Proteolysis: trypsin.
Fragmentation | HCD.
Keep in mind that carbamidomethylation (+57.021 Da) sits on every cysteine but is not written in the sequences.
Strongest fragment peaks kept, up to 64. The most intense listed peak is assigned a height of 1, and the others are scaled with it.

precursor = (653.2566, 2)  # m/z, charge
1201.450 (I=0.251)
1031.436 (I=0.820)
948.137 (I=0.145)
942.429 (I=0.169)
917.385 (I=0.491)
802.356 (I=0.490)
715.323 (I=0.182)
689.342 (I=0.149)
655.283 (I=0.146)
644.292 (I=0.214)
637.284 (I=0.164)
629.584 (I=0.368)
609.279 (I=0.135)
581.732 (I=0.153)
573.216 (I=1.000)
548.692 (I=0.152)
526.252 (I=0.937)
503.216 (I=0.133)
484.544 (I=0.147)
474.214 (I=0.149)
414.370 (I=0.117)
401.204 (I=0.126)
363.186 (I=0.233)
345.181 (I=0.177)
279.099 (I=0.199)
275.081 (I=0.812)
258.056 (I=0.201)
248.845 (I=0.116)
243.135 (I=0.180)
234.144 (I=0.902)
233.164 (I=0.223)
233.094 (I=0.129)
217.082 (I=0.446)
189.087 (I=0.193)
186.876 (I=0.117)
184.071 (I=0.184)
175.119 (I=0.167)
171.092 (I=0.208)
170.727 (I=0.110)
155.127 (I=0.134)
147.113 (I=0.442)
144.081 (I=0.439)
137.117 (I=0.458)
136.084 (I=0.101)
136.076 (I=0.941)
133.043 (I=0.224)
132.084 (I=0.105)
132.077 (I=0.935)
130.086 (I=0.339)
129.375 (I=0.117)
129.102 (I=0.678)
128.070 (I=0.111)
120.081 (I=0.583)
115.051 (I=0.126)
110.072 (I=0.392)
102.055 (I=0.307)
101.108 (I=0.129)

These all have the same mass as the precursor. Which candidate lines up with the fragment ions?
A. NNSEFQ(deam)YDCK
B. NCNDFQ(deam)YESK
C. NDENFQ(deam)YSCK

Choose B, NCNDFQ(deam)YESK.

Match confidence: 0.99
Labelled peaks: 147.113: y1, 234.144: y2, 363.186: y3, 526.252: y4, 655.283: y5, 802.356: y6, 917.385: y7, 1031.436: y8, 275.081: b2, 129.102: y1-H2O, 130.086: y1-NH3, 345.181: y3-H2O, 637.284: y5-H2O, 258.056: b2-NH3, 189.087: ES-CO internal, 217.082: ES internal, 101.108: imm(K), 102.055: imm(E), 120.081: imm(F), 133.043: imm(C(cam)), 136.076: imm(Y)